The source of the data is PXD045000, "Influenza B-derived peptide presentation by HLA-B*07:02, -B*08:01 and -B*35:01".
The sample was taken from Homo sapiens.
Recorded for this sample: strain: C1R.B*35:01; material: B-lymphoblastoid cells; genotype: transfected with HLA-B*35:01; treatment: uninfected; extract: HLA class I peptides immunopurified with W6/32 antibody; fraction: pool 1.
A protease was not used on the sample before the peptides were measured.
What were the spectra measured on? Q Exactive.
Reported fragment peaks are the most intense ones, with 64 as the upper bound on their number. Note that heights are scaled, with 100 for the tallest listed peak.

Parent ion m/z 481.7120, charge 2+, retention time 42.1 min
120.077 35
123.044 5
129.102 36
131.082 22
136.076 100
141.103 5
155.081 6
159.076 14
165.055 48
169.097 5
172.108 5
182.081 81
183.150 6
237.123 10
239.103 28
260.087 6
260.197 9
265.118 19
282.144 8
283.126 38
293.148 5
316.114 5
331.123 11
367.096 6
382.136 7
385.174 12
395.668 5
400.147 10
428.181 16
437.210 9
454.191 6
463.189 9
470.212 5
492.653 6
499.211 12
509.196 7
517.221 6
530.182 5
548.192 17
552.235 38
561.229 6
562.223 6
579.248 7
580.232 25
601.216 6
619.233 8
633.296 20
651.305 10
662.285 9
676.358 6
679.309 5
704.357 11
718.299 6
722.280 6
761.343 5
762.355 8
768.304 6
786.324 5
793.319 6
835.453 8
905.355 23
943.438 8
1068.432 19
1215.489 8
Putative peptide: SAGDSVYTY
Match probability: 99%
Other contenders: -
Modified residues: none | Chemical formula: C42H59N9O17 | Precursor mass error: +6.8 ppm | Explained intensity: 38% | From protein: Grancalcin (GCA, P28676) | Taxon: Homo sapiens | Precursor neutral mass: 961.409 Da
Assigned peaks: 131.08 = a(2), 136.08 = immonium Y, 159.08 = b(2), 182.08 = y(1), 260.09 = internal-GDS, 265.12 = y(2)-H2O, 283.13 = y(2), 331.12 = b(4), 400.15 = b(5)-H2O, 428.18 = y(3)-H2O, 499.21 = b(6)-H2O, 517.22 = b(6), 662.29 = b(7)-H2O, 786.32 = y(7)-H2O